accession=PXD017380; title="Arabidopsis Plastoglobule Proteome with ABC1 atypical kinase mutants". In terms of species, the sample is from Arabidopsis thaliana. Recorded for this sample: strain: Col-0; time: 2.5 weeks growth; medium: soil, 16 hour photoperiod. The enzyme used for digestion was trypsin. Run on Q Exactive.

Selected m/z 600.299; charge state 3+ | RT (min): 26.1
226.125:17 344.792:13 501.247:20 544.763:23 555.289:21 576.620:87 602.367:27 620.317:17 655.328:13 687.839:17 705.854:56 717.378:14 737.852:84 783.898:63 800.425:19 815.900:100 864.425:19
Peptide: APGVTADVSHM(ox)DTGAVVR - 85%; else APGVTADVSH(ox)MDTGAVVR - 5%
PTMs: oxidation on M11; Molecular formula: C74H123N23O27S; Calculated monoisotopic mass: 1797.8679 Da; Explained intensity: 82%; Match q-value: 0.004; Observed mass: 1797.875 Da
Assigned peaks for the leading candidate:
mz,ion
602.367,y6
864.425,y8
501.247,y9 2+
544.763,y10 2+
737.852,y14 2+
815.900,y16 2+
576.620,y17 3+
800.425,y8-CH4SO
705.854,y14-CH4SO 2+
783.898,y16-CH4SO 2+